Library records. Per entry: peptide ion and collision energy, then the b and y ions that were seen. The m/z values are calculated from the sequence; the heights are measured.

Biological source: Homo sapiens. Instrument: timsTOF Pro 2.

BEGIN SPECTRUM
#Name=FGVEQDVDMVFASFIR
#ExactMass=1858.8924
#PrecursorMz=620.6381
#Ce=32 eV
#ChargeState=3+
m/z                     Relative intensity %    label
-----------------------------------------------------------------------
288.203                 41                      y(2)
433.208                 9                       b(4)
435.271                 8                       y(3)
522.303                 39                      y(4)
561.267                 9                       b(5)
593.341                 100                     y(5)
676.294                 43                      b(6)
740.409                 83                      y(6)
775.362                 26                      b(7)
839.477                 36                      y(7)
890.389                 44                      b(8)
970.518                 22                      y(8)
1021.430                31                      b(9)
1085.545                20                      y(9)
1299.640                20                      y(11)
END SPECTRUM

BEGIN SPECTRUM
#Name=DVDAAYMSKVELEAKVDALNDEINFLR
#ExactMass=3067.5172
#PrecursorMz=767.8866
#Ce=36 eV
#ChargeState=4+
m/z                     Relative intensity %    label
-----------------------------------------------------------------------
396.224                 16                      y(6)(2+)
401.167                 58                      b(4)
435.271                 52                      y(3)
472.204                 100                     b(5)
491.221                 34                      b(9)(2+)
549.314                 97                      y(4)
635.267                 39                      b(6)
662.398                 18                      y(5)
766.308                 15                      b(7)
773.915                 49                      y(13)(2+)
791.441                 76                      y(6)
873.955                 18                      y(15)(2+)
906.468                 100                     y(7)
968.472                 16                      b(18)(2+)
995.018                 30                      y(17)(2+)
1020.511                31                      y(8)
1133.595                16                      y(9)
1139.549                46                      b(21)(2+)
1299.168                79                      y(22)(2+)
1319.659                33                      y(11)
1418.727                19                      y(12)
1451.672                21                      b(13)
END SPECTRUM

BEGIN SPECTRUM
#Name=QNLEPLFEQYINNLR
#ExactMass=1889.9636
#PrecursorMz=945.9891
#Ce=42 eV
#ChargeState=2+
m/z                     Relative intensity %    label
-----------------------------------------------------------------------
356.193                 52                      b(3)
402.246                 33                      y(3)
485.235                 100                     b(4)
516.289                 20                      y(4)
582.288                 24                      b(5)
629.373                 8                       y(5)
695.372                 8                       b(6)
792.436                 20                      y(6)
842.441                 43                      b(7)
920.495                 35                      y(7)
1049.537                8                       y(8)
1196.606                25                      y(9)
1406.743                34                      y(11)
1535.785                9                       y(12)
1603.775                21                      b(13)
END SPECTRUM

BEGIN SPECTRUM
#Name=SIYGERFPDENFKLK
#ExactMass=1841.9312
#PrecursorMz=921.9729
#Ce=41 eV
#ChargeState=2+
m/z                     Relative intensity %    label
-----------------------------------------------------------------------
388.292                 89                      y(3)
421.208                 100                     b(4)
778.446                 36                      y(6)
1065.500                36                      b(9)
1194.543                89                      b(10)
1455.654                71                      b(12)
END SPECTRUM

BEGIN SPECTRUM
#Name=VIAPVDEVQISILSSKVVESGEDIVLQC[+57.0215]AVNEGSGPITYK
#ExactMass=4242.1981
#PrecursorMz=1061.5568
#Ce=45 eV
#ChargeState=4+
m/z                     Relative intensity %    label
-----------------------------------------------------------------------
213.160                 40                      b(2)
284.197                 97                      b(3)
310.176                 83                      y(2)
411.224                 53                      y(3)
618.317                 55                      y(12)(2+)
621.361                 36                      y(5)
678.382                 63                      y(6)
724.388                 33                      b(7)
765.414                 16                      y(7)
822.436                 27                      y(8)
823.456                 15                      b(8)
868.438                 100                     y(16)(2+)
939.551                 72                      b(18)(2+)
951.478                 27                      y(9)
1047.588                13                      b(20)(2+)
1064.599                61                      b(10)
1151.631                13                      b(11)
1164.589                47                      y(11)
1198.134                44                      b(23)(2+)
1235.627                31                      y(12)
1254.676                29                      b(24)(2+)
1282.631                37                      y(24)(2+)
1304.210                32                      b(25)(2+)
1395.657                79                      y(13)
1636.800                36                      y(15)
END SPECTRUM